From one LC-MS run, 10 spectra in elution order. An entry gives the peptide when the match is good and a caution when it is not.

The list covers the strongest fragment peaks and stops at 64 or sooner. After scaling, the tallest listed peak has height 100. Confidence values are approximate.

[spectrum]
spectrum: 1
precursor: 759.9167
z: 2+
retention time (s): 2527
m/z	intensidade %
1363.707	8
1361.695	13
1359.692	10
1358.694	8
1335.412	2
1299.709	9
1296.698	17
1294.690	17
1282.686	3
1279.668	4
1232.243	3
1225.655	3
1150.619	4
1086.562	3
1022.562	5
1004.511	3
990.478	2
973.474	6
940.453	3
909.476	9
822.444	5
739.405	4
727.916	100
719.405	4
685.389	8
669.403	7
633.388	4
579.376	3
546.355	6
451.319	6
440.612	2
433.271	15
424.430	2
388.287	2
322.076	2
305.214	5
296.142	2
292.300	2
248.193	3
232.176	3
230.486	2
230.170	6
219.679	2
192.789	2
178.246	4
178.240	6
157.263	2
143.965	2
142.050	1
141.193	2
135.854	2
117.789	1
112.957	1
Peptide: [TMTpro]-QISM[Oxidation]C[Carbamidomethyl]QK[TMTpro]
P(correct): 85%
Mods: a TMTpro tag on the N-terminus, oxidation on M4, carbamidomethylation on C5 and a TMTpro tag on K7
Monoisotopic mass: 1517.8191 Da
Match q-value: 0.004
Protein: Peptidyl-prolyl cis-trans isomerase FKBP5 (FKBP5, Q13451)
Species: Homo sapiens
Explained peaks:
305.214: intact tag
433.271: b1
451.319: y1
546.355: b2
579.376: y2
633.388: b3
727.916: precursor-CH4SO^2
739.405: y3
822.444: y4-CH4SO
909.476: y5-CH4SO
940.453: b5
973.474: y5
1004.511: b6-CH4SO
1022.562: y6-CH4SO
1086.562: y6

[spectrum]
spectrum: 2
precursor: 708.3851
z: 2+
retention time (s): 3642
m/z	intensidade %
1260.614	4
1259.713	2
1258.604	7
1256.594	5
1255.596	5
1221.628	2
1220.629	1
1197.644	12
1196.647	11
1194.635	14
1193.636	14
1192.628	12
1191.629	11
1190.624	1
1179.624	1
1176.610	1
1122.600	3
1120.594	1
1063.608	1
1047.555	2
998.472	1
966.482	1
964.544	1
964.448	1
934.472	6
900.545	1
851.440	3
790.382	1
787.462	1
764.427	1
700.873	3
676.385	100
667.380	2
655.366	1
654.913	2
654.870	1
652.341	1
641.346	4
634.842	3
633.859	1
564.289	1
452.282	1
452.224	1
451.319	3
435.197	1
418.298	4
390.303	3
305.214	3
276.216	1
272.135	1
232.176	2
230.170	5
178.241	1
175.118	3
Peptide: [TMTpro]-LM[Oxidation]AQSIYGGR
P(correct): 80%
Explained peaks:
175.118: y1
272.135: y3-NH3
305.214: intact tag
390.303: a1
418.298: b1
435.197: y4-NH3
452.224: y4
652.341: y6
676.385: precursor-CH4SO^2
764.427: b4
787.462: b5-CH4SO
851.440: y8
900.545: b6-CH4SO
934.472: y9-CH4SO
964.544: b6
998.472: y9
1063.608: b7-CH4SO

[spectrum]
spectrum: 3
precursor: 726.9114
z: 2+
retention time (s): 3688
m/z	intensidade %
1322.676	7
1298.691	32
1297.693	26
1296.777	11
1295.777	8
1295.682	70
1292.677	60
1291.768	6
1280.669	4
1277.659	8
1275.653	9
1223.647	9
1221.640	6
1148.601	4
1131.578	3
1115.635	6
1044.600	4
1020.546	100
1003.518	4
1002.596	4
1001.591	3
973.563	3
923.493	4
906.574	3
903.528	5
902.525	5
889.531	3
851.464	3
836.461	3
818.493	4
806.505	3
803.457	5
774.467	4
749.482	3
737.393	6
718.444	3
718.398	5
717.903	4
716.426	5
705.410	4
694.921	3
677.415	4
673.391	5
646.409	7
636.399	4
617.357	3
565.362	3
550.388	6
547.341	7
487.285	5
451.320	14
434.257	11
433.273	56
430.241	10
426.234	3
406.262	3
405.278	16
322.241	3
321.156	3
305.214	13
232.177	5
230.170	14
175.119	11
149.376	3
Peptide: [TMTpro]-QPSVSLGAAYR
P(correct): 99%
Mods: a TMTpro tag on the N-terminus
Monoisotopic mass: 1451.8057 Da
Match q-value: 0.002
Protein: RNA-binding protein 14 (RBM14, Q96PK6)
Species: Homo sapiens
Explained peaks:
175.119: y1
305.214: intact tag
321.156: y2-NH3
405.278: a1
433.273: b1
617.357: b3
716.426: b4
717.903: precursor-H2O^2
718.398: precursor-NH3^2
737.393: y7
803.457: b5
836.461: y8
923.493: y9
973.563: b7
1003.518: y10-NH3
1020.546: y10
1044.600: b8
1115.635: b9

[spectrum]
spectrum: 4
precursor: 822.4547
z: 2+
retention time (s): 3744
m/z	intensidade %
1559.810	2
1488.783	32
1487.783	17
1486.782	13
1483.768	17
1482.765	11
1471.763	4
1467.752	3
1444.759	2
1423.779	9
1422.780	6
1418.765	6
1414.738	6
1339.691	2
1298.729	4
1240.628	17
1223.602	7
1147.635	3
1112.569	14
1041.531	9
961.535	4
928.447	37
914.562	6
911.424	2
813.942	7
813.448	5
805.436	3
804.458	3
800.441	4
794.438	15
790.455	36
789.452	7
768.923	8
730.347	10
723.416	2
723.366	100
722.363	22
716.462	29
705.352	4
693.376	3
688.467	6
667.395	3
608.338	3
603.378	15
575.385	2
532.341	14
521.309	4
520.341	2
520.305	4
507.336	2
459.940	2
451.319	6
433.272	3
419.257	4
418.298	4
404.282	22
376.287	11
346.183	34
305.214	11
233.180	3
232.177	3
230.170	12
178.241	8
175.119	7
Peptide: [TMTpro]-VQALPTPATN[Deamidated]GNR
P(correct): 98%
Mods: a TMTpro tag on the N-terminus and deamidation on N10
Monoisotopic mass: 1642.8963 Da
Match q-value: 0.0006
Protein: Kinesin-like protein KIF21A (KIF21A, Q7Z4S6)
Species: Homo sapiens
Explained peaks:
175.119: y1
305.214: intact tag
346.183: y3
376.287: a1
404.282: b1
532.341: b2
575.385: a3
603.378: b3
688.467: a4
716.462: b4
730.347: y7
813.448: precursor-H2O^2
813.942: precursor-NH3^2
911.424: y9-NH3
914.562: b6
928.447: y9
1041.531: y10
1112.569: y11
1223.602: y12-NH3
1240.628: y12
1298.729: b10

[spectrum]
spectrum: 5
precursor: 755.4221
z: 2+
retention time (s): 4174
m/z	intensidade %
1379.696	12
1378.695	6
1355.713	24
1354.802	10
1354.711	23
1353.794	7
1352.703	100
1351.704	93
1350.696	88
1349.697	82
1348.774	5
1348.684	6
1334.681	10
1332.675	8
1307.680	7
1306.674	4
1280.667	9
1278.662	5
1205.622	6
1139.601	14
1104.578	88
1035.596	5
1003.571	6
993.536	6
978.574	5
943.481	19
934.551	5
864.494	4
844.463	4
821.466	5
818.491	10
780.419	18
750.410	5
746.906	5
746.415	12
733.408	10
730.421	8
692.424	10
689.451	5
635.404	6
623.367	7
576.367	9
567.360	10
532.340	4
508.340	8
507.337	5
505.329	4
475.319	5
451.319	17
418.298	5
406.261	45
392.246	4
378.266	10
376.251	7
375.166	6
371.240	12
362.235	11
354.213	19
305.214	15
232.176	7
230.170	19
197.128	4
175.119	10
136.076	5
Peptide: [TMTpro]-TPYNYPVPVR
P(correct): 99%
Mods: a TMTpro tag on the N-terminus
Monoisotopic mass: 1508.8312 Da
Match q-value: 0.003
Protein: NADH dehydrogenase [ubiquinone] 1 alpha subcomplex subunit 3 (NDUFA3, O95167)
Species: Homo sapiens
Explained peaks:
136.076: immonium Y
175.119: y1
305.214: intact tag
354.213: y3-NH3
371.240: y3
375.166: int PYN
378.266: a1
406.261: b1
475.319: a2
567.360: y5
730.421: y6
746.415: precursor-H2O^2
746.906: precursor-NH3^2
780.419: b4
844.463: y7
943.481: b5
1104.578: y9
1139.601: b7

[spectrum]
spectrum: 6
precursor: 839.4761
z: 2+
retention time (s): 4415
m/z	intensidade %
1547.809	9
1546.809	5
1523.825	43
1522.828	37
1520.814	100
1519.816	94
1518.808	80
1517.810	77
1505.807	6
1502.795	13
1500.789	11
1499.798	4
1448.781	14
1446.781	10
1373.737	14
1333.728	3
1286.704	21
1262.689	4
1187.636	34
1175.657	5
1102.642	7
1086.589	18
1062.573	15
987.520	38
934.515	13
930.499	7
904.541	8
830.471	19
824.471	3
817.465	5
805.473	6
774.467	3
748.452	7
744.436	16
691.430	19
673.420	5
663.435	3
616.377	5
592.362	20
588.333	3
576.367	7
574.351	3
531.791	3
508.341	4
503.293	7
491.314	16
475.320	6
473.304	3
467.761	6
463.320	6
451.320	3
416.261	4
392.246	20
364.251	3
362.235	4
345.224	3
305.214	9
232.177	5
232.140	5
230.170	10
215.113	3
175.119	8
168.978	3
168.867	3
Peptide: [TMTpro]-SVTVGGEQISAIGR
P(correct): 99%
Mods: a TMTpro tag on the N-terminus
Monoisotopic mass: 1676.9382 Da
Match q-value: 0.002
Protein: D-aminoacyl-tRNA deacylase 1 (DTD1, Q8TEA8)
Species: Homo sapiens
Explained peaks:
175.119: y1
215.113: y2-NH3
232.140: y2
305.214: intact tag
345.224: y3
364.251: a1
392.246: b1
416.261: y4
463.320: a2
473.304: b2-H2O
491.314: b2
503.293: y5
574.351: b3-H2O
592.362: b3
616.377: y6
663.435: a4
673.420: b4-H2O
691.430: b4
744.436: y7
748.452: b5
805.473: b6
830.471: precursor-H2O^2
930.499: y9
934.515: b7
987.520: y10
1062.573: b8
1086.589: y11
1175.657: b9
1187.636: y12
1262.689: b10
1286.704: y13
1333.728: b11

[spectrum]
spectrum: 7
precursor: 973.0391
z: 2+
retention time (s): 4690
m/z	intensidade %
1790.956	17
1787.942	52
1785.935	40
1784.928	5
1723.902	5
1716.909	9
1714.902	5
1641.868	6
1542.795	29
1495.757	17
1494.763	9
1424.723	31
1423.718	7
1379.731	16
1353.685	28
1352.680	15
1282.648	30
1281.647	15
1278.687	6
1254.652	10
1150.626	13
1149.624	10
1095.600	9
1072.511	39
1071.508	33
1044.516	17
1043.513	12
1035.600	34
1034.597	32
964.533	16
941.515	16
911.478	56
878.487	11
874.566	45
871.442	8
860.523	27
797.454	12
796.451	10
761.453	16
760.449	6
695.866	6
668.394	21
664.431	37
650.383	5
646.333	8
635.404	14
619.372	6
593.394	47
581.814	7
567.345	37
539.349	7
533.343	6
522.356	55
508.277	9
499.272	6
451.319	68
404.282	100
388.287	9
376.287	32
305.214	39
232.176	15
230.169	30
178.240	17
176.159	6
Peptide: [TMTpro]-VYTQDC[Carbamidomethyl]PLAAAK[TMTpro]
P(correct): 99%
Mods: a TMTpro tag on the N-terminus, carbamidomethylation on C6 and a TMTpro tag on K12
Monoisotopic mass: 1944.0636 Da
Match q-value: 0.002
Protein: Alanine--tRNA ligase, cytoplasmic (AARS1, P49588)
Species: Homo sapiens
Explained peaks:
305.214: intact tag
376.287: a1
404.282: b1
451.319: y1
522.356: y2
539.349: a2
567.345: b2
593.394: y3
650.383: b3-H2O
664.431: y4
668.394: b3
796.451: b4
874.566: y6
911.478: b5
1034.597: y7
1035.600: y7 M+1
1043.513: a6
1071.508: b6
1072.511: b6 M+1
1149.624: y8
1150.626: y8 M+1
1281.647: b8
1352.680: b9
1423.718: b10
1494.763: b11

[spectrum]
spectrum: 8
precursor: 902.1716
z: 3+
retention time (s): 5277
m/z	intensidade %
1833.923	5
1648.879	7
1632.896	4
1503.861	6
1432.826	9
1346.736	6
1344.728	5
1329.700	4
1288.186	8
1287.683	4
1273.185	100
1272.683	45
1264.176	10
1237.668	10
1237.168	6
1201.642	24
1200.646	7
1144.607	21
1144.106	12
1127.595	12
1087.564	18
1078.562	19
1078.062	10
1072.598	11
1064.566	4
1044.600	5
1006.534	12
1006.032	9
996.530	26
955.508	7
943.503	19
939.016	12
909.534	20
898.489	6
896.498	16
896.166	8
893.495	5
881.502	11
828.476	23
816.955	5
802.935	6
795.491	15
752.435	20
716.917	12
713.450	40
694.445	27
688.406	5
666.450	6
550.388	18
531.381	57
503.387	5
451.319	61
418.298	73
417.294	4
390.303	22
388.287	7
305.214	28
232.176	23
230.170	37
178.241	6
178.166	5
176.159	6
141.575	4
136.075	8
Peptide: [TMTpro]-LIYTNYEAGK[TMTpro]DDYVK[TMTpro]
P(correct): 99%
Mods: a TMTpro tag on the N-terminus, a TMTpro tag on K10 and a TMTpro tag on K15
Monoisotopic mass: 2703.4941 Da
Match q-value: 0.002
Protein: Glutathione S-transferase P (GSTP1, P09211)
Species: Homo sapiens
Explained peaks:
136.075: immonium Y
305.214: intact tag
390.303: a1
418.298: b1
451.319: y1
503.387: a2
531.381: b2
550.388: y2
666.450: a3
688.406: y6^2
694.445: b3
713.450: y3
716.917: y7^2
752.435: y8^2
795.491: b4
816.955: y9^2
828.476: y4
881.502: b10^2
896.166: precursor-H2O^3
896.498: precursor-NH3^3
898.489: y10^2
909.534: b5
939.016: b11^2
943.503: y5
955.508: y11^2
996.530: b12^2
1006.032: y12^2
1006.534: y12^2 M+1
1044.600: a6
1072.598: b6
1078.062: b13^2
1078.562: y13-H2O^2
1087.564: y13^2
1127.595: b14^2
1144.106: y14^2
1144.607: y14^2 M+1
1201.642: b7
1272.683: b8
1329.700: b9
1432.826: y7
1503.861: y8
1632.896: y9

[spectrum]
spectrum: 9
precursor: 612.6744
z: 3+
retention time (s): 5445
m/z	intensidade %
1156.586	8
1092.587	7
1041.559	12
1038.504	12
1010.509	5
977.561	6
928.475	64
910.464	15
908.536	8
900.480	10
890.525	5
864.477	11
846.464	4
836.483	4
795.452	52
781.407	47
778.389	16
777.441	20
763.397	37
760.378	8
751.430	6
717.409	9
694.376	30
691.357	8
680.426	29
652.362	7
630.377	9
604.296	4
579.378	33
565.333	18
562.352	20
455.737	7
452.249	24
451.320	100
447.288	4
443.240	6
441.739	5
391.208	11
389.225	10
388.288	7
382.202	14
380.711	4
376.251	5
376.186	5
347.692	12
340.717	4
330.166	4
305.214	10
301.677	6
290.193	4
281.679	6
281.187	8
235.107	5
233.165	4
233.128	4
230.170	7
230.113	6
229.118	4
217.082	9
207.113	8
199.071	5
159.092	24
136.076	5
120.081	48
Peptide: [TMTpro]-M[Oxidation]LESFIDTQK[TMTpro]
P(correct): 99%
Mods: a TMTpro tag on the N-terminus, oxidation on M1 and a TMTpro tag on K10
Monoisotopic mass: 1834.9996 Da
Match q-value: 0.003
Protein: DNA replication licensing factor MCM2 (MCM2, P49736)
Species: Homo sapiens
Explained peaks:
120.081: immonium F
199.071: int ES-H2O
207.113: int SF-CO
217.082: int ES
229.118: int ID
230.113: int TQ
235.107: int SF
281.679: y2-NH3^2
290.193: y2^2
305.214: intact tag
330.166: int LES
340.717: y3^2
376.186: int FID
389.225: y4-H2O^2
451.320: y1
452.249: b1
562.352: y2-NH3
565.333: b2
579.378: y2
630.377: b3-CH4SO
680.426: y3
694.376: b3
717.409: b4-CH4SO
763.397: b4-H2O
777.441: y4-H2O
781.407: b4
795.452: y4
864.477: b5-CH4SO
890.525: y5-H2O
900.480: a5
908.536: y5
910.464: b5-H2O
928.475: b5
977.561: b6-CH4SO
1041.559: b6
1092.587: b7-CH4SO
1156.586: b7

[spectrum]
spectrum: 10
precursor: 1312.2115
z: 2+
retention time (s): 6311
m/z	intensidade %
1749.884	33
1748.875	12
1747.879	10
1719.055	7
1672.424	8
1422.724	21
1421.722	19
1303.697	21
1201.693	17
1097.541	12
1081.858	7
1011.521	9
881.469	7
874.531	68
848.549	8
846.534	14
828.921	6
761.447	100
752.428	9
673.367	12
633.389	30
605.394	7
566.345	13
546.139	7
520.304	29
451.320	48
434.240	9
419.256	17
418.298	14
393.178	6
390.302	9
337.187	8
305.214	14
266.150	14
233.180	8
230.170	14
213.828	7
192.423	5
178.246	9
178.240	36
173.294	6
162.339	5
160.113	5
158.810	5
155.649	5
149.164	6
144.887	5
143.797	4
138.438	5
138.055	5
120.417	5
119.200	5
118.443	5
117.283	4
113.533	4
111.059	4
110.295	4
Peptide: [TMTpro]-NTIQLPTQPLNSEEWDK[TMTpro] via the M+2 peak
P(correct): 98%
Mods: a TMTpro tag on the N-terminus and a TMTpro tag on K17
Monoisotopic mass: 2620.3994 Da
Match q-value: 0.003
Protein: Mitochondrial ribonuclease P catalytic subunit (PRORP, O15091)
Species: Homo sapiens
Explained peaks:
305.214: intact tag
419.256: b1
451.320: y1
520.304: b2
566.345: y2
605.394: a3
633.389: b3
752.428: y3
761.447: b4
846.534: a5
874.531: b5
881.469: y4
1097.541: y6
1421.722: y9
1422.724: y9 M+1
1747.879: y12
1748.875: y12 M+1
1749.884: y12 M+2

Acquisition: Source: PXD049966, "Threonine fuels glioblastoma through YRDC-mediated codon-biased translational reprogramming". The sample was prepared from Homo sapiens. Cell pellets lysed in NP-40 buffer with protease and phosphatase inhibitors; 50 µg protein trypsin-digested, TMTpro labelled, fractionated, and analysed on an Orbitrap Fusion Lumos with MS2 acquisition. Recorded for this sample: strain: GSC456; material: glioblastoma stem cells; health: glioblastoma; fraction: 04. The enzyme used for digestion was trypsin. Fragmentation was carried out by HCD, with Orbitrap Fusion Lumos as the instrument.